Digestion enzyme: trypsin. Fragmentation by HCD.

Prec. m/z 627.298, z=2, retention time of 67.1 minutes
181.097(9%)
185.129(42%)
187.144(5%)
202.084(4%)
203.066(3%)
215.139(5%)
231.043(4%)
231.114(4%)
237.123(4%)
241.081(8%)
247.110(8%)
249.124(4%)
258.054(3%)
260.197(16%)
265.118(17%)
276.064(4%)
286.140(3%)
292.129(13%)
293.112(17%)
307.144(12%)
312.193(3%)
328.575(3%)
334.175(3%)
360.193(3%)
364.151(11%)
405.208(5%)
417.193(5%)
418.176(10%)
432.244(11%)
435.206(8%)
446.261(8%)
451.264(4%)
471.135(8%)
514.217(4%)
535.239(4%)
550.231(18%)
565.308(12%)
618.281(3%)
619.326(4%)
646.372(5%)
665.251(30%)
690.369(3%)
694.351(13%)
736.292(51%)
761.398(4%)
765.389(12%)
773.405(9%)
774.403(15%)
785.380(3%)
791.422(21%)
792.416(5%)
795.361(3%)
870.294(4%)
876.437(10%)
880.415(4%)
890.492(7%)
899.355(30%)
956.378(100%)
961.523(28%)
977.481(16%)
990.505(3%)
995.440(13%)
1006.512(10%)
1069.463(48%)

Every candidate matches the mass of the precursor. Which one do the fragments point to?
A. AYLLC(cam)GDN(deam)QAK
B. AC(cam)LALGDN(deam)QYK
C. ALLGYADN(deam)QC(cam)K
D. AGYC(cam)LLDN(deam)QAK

Choice C, ALLGYADN(deam)QC(cam)K. Series b and y, matched ions: 0 for A, 0 for B, 10 for C and 1 for D.

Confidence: 98%
Peak identities: 956.378 (y8), 736.292 (y6), 1069.463 (y9), 185.129 (b2), 899.355 (y7), 665.251 (y5), 550.231 (y4), 292.129 (int(GYA)), 307.144 (y2), 418.176 (y3-NH3), 435.206 (y3), 417.193 (y3-H2O), 535.239 (y9++), 618.281 (precursor-H2O++), 334.175 (int(LGY))